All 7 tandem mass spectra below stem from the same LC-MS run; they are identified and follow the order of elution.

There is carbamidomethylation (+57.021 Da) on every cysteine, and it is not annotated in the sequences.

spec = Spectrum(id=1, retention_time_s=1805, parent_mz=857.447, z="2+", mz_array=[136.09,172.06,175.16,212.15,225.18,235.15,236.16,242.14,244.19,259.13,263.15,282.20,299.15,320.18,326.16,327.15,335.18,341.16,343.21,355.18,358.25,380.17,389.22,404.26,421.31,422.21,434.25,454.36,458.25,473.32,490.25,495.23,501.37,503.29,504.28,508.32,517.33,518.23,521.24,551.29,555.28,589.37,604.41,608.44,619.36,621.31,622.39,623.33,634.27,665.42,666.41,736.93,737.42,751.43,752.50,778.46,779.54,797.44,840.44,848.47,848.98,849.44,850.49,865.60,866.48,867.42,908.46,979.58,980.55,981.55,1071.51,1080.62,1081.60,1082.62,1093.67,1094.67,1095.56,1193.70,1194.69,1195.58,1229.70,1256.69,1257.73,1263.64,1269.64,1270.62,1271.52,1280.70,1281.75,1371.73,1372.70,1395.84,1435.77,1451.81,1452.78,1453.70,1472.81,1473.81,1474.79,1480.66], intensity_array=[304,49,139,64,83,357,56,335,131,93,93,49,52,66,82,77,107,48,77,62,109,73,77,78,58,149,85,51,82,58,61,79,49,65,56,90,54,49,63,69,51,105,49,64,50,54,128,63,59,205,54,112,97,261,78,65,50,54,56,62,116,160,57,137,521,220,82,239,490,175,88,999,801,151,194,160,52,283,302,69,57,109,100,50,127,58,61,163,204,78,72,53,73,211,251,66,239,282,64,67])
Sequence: LQTDYLDSLGLHNPK - secure, 99%
Explained intensity: 32%; Backbone bonds with an ion: 12 of 14; Species: Nitrosopumilus maritimus
Peak labels: 244.19 [y2 +PK], 358.25 [y3 +N], 495.23 [y4 +H], 608.44 [y5 +L], 665.42 [y6 +G], 778.46 [y7 +L], 865.60 [y8 +S], 980.55 [y9 +D], 1093.67 [y10 +L], 1256.69 [y11 +Y], 1371.73 [y12 +D], 1472.81 [y13 +T], 736.93 [y13^2], 242.14 [b2 +LQ], 343.21 [b3 +T], 458.25 [b4 +D], 621.31 [b5 +Y], 849.44 [b7 +LD], 341.16 [y3-NH3], 225.18 [b2-NH3], 326.16 [b3-NH3], 604.41 [b5-NH3], 1452.78 [b13-H2O], 908.46 [a8], 136.09 [immonium Y], 666.41 [y6 13C], 850.49 [b7 13C], 981.55 [y9 13C], 1094.67 [y10 13C], 1257.73 [y11 13C], 1372.70 [y12 13C]

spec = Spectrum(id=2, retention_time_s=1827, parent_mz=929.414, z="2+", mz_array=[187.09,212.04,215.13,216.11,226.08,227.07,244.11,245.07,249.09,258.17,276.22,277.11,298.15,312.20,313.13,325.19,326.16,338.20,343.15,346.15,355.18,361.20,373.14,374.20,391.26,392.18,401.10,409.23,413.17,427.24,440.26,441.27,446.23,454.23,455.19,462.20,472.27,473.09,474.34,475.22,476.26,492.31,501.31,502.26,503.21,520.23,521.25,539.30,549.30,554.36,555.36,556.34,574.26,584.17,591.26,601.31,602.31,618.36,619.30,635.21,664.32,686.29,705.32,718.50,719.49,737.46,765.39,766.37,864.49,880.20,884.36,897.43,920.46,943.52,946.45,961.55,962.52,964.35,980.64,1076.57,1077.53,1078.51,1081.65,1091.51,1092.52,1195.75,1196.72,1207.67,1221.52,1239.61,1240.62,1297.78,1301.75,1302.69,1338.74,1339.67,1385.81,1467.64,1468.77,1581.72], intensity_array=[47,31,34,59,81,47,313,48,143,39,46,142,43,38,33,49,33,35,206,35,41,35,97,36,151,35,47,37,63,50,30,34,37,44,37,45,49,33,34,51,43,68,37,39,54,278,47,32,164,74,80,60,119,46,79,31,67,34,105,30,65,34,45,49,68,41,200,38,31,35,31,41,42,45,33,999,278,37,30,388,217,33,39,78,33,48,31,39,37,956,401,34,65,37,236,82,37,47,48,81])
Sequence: FENEVYDPVTDSWEK - secure, 99%
Explained intensity: 64%; Backbone bonds with an ion: 11 of 14; Species: Nitrosopumilus maritimus
Peak labels: 276.22 [y2 +EK], 462.20 [y3 +W], 549.30 [y4 +S], 664.32 [y5 +D], 864.49 [y7 +VT], 961.55 [y8 +P], 1076.57 [y9 +D], 1239.61 [y10 +Y], 1338.74 [y11 +V], 1467.64 [y12 +E], 1581.72 [y13 +N], 277.11 [b2 +FE], 391.26 [b3 +N], 520.23 [b4 +E], 619.30 [b5 +V], 897.43 [b7 +YD], 258.17 [y2-H2O], 943.52 [y8-H2O], 1221.52 [y10-H2O], 373.14 [b3-H2O], 502.26 [b4-H2O], 503.21 [b4-NH3], 601.31 [b5-H2O], 602.31 [b5-NH3], 249.09 [a2], 492.31 [a4], 591.26 [a5], 765.39 [y6 or b6-NH3], 920.46 [precursor-H2O^2], 392.18 [b3 13C], 521.25 [b4 13C], 962.52 [y8 13C], 1077.53 [y9 13C], 1240.62 [y10 13C], 1339.67 [y11 13C], 1468.77 [y12 13C]

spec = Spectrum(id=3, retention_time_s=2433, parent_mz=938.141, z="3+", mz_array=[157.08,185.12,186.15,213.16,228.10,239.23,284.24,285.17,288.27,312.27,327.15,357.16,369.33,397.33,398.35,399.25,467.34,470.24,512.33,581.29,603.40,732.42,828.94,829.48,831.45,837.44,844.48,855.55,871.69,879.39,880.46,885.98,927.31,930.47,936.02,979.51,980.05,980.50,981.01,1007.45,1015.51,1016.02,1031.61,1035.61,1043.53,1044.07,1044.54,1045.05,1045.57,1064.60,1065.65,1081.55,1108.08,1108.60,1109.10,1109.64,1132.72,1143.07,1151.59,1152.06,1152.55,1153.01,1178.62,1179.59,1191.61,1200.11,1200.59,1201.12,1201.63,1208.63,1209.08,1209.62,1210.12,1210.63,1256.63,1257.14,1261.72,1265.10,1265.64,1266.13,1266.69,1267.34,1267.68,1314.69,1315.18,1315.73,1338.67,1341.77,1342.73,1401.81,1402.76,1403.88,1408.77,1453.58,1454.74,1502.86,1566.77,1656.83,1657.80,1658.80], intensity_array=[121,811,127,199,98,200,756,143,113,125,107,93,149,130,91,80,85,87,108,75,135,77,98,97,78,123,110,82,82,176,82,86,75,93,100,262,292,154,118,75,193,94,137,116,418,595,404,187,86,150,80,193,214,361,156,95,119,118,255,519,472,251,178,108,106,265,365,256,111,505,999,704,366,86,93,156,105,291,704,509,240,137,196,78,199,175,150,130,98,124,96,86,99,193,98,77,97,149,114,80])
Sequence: IAVINSEGASTLSDLYNGKFEGEELR - secure, 99%
Explained intensity: 30%; Backbone bonds with an ion: 16 of 25; Species: Nitrosopumilus maritimus
Peak labels: 288.27 [y2 +LR], 603.40 [y5 +GEE], 732.42 [y6 +E], 879.39 [y7 +F], 1007.45 [y8 +K], 1064.60 [y9 +G], 1178.62 [y10 +N], 1341.77 [y11 +Y], 1656.83 [y14 +SDL], 828.94 [y14^2], 936.02 [y16^2 +TL], 979.51 [y17^2 +S], 1108.08 [y20^2 +EGA], 1151.59 [y21^2 +S], 1208.63 [y22^2 +N], 1265.10 [y23^2 +I], 1314.69 [y24^2 +V], 185.12 [b2 +IA], 284.24 [b3 +V], 397.33 [b4 +I], 855.55 [b9], 581.29 [b6-NH3], 837.44 [b9-H2O], 157.08 [a2 or y1-H2O], 1043.53 [b11 or y19^2], 880.46 [y7 13C], 1065.65 [y9 13C], 1179.59 [y10 13C], 1342.73 [y11 13C], 1657.80 [y14 13C]

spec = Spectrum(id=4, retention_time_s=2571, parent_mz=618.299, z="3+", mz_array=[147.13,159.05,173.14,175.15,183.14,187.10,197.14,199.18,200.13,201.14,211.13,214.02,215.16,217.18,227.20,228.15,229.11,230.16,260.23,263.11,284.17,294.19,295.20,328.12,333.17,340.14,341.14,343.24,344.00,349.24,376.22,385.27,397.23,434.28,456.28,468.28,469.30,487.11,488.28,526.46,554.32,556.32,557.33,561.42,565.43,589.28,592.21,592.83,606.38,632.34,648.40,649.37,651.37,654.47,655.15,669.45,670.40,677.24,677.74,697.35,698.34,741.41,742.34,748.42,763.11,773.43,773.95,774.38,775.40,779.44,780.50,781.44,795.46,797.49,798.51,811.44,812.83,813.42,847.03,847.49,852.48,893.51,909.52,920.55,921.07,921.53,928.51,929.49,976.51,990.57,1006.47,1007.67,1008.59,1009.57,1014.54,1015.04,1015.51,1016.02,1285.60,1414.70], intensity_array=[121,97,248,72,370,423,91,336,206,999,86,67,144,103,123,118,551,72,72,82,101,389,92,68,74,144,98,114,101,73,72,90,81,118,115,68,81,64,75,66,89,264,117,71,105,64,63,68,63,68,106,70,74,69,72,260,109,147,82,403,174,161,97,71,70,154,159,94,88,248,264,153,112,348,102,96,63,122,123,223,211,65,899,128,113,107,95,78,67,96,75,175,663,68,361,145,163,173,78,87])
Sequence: EVPIEGANDMQIFDFK - secure, 99%
Explained intensity: 28%; Backbone bonds with an ion: 9 of 15; Species: Nitrosopumilus maritimus
Peak labels: 147.13 [y1 +K], 294.19 [y2 +F], 556.32 [y4 +FD], 669.45 [y5 +I], 797.49 [y6 +Q], 928.51 [y7 +M], 1285.60 [y11], 1414.70 [y12 +E], 812.83 [y14^2 +PI], 229.11 [b2 +EV], 592.83 [b11^2], 651.37 [y5-H2O], 779.44 [y6-H2O], 211.13 [b2-H2O], 201.14 [a2], 780.50 [b14^2 or y6-NH3], 557.33 [y4 13C], 670.40 [y5 13C], 798.51 [y6 13C]

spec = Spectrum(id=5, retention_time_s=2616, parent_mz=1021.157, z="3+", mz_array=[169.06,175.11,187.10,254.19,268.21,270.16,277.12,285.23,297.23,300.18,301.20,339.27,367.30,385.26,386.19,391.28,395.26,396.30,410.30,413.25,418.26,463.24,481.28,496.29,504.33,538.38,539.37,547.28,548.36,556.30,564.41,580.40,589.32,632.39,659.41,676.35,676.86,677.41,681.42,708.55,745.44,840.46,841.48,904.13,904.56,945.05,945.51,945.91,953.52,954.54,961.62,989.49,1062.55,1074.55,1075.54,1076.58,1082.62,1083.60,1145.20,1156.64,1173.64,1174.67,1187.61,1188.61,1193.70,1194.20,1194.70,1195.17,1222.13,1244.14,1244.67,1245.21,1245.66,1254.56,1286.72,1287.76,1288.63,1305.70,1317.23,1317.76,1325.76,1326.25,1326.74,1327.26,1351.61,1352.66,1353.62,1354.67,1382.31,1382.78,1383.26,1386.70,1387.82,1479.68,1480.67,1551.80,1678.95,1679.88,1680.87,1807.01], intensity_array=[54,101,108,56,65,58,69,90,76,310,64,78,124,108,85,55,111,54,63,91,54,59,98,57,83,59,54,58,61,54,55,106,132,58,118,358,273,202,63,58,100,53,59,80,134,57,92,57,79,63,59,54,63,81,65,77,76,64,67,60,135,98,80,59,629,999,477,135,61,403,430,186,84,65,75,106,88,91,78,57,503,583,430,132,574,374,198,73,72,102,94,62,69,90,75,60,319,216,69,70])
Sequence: NGLTSTGPLGFQPGIAAGAPGDENYSPMWR - probable, 90%
Explained intensity: 27%; Backbone bonds with an ion: 11 of 29; Species: Nitrosopumilus maritimus
Peak labels: 175.11 [y1 +R], 589.32 [y4 +PMW], 676.35 [y5 +S], 953.52 [y7 +NY], 1254.56 [y10 +GDE], 1351.61 [y11 +P], 1479.68 [y13 +GA], 945.05 [y18^2], 1244.67 [y24^2], 285.23 [b3 +NGL], 841.48 [b9], 1173.64 [b12 +GFQ], 904.56 [b20^2], 1193.70 [b25^2], 659.41 [y5-NH3], 268.21 [b3-NH3], 556.30 [b6-H2O], 1156.64 [b12-NH3], 1174.67 [b12 13C], 1352.66 [y11 13C], 1480.67 [y13 13C]

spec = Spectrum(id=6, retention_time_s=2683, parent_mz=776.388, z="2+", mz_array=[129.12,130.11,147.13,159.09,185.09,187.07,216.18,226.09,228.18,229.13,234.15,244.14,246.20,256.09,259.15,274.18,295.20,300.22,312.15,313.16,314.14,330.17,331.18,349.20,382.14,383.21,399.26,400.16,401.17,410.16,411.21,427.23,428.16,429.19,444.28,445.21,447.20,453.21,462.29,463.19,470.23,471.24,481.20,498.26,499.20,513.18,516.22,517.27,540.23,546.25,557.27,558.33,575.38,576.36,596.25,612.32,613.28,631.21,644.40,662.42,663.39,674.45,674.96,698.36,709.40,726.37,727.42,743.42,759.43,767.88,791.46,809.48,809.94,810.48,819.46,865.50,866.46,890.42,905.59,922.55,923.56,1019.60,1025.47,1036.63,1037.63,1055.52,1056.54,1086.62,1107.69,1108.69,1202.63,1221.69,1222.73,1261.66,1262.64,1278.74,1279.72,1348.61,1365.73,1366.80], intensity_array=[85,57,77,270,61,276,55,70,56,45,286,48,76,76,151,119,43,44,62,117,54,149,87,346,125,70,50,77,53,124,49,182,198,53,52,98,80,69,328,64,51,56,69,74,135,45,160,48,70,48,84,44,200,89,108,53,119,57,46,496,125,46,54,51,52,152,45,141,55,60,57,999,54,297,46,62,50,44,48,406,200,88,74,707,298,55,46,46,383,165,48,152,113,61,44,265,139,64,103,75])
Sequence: DASGNANIFSLLDSK - secure, 99%
Explained intensity: 73%; Backbone bonds with an ion: 13 of 14; Species: Nitrosopumilus maritimus
Peak labels: 147.13 [y1 +K], 234.15 [y2 +S], 349.20 [y3 +D], 462.29 [y4 +L], 575.38 [y5 +L], 662.42 [y6 +S], 809.48 [y7 +F], 922.55 [y8 +I], 1036.63 [y9 +N], 1107.69 [y10 +A], 1221.69 [y11 +N], 1278.74 [y12 +G], 1365.73 [y13 +S], 187.07 [b2 +DA], 274.18 [b3 +S], 445.21 [b5 +GN], 516.22 [b6 +A], 743.42 [b8 +NI], 890.42 [b9 +F], 129.12 [y1-H2O], 216.18 [y2-H2O], 444.28 [y4-H2O], 644.40 [y6-H2O], 791.46 [y7-H2O], 905.59 [y8-NH3], 1019.60 [y9-NH3], 1261.66 [y12-NH3], 1348.61 [y13-NH3], 256.09 [b3-H2O], 313.16 [b4-H2O], 427.23 [b5-H2O], 428.16 [b5-NH3], 498.26 [b6-H2O], 499.20 [b6-NH3], 612.32 [b7-H2O], 613.28 [b7-NH3], 726.37 [b8-NH3], 159.09 [a2], 246.20 [a3], 429.19 [b5-NH3 13C], 463.19 [y4 13C], 517.27 [b6 13C], 576.36 [y5 13C], 663.39 [y6 13C], 727.42 [b8-NH3 13C], 923.56 [y8 13C], 1037.63 [y9 13C], 1108.69 [y10 13C], 1222.73 [y11 13C], 1262.64 [y12-NH3 13C], 1279.72 [y12 13C], 1366.80 [y13 13C]

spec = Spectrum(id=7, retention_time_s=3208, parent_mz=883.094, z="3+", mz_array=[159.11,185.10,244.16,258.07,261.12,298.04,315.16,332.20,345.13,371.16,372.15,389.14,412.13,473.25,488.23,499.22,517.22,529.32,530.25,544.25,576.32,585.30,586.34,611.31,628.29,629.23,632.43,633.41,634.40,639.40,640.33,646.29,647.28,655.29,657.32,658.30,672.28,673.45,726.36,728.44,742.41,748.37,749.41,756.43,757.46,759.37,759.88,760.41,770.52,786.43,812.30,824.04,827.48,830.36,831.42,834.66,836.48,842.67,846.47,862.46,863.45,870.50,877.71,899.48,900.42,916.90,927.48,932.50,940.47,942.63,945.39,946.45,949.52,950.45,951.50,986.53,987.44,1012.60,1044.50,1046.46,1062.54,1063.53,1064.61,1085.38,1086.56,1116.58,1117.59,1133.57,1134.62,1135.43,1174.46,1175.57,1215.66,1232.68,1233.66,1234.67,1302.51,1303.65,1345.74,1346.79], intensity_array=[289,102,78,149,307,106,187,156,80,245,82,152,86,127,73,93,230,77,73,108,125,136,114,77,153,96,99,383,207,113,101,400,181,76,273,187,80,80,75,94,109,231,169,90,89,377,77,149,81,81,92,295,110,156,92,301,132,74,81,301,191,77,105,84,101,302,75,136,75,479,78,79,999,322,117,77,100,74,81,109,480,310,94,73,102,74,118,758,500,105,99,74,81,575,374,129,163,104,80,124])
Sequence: DSWQEIADTGAQIVAISNDGPFANK - secure, 99%
Explained intensity: 58%; Backbone bonds with an ion: 19 of 24; Species: Nitrosopumilus maritimus
Peak labels: 261.12 [y2 +NK], 332.20 [y3 +A], 576.32 [y5 +PF], 633.41 [y6 +G], 748.37 [y7 +D], 862.46 [y8 +N], 949.52 [y9 +S], 1062.54 [y10 +I], 1133.57 [y11 +A], 1232.68 [y12 +V], 1345.74 [y13 +I], 673.45 [y13^2], 389.14 [b3 +DSW], 517.22 [b4 +Q], 646.29 [b5 +E], 759.37 [b6 +I], 830.36 [b7 +A], 945.39 [b8 +D], 1046.46 [b9 +T], 1174.46 [b11 +GA], 1302.51 [b12 +Q], 244.16 [y2-NH3], 315.16 [y3-NH3], 1044.50 [y10-H2O], 1116.58 [y11-NH3], 1215.66 [y12-NH3], 185.10 [b2-H2O], 371.16 [b3-H2O], 499.22 [b4-H2O], 628.29 [b5-H2O], 927.48 [b8-H2O], 159.11 [immonium W], 372.15 [b3-H2O 13C], 634.40 [y6 13C], 647.28 [b5 13C], 831.42 [b7 13C], 863.45 [y8 13C], 1063.53 [y10 13C], 1134.62 [y11 13C], 1175.57 [b11 13C], 1233.66 [y12 13C], 1303.65 [b12 13C]

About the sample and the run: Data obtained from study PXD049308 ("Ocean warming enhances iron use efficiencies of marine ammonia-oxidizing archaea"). The sample comes from Nitrosopumilus maritimus SCM1. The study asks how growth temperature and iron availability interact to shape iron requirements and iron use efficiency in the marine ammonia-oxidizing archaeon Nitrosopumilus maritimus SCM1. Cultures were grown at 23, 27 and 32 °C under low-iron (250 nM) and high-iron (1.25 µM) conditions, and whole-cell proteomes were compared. Sample conditions: strain: SCM1; material: whole cells; medium: trace metal clean medium with 1 mM ammonia. The digestion used trypsin. The experiment used Orbitrap Fusion as its mass spectrometer. Fragment m/z values are accurate only to about 0.5.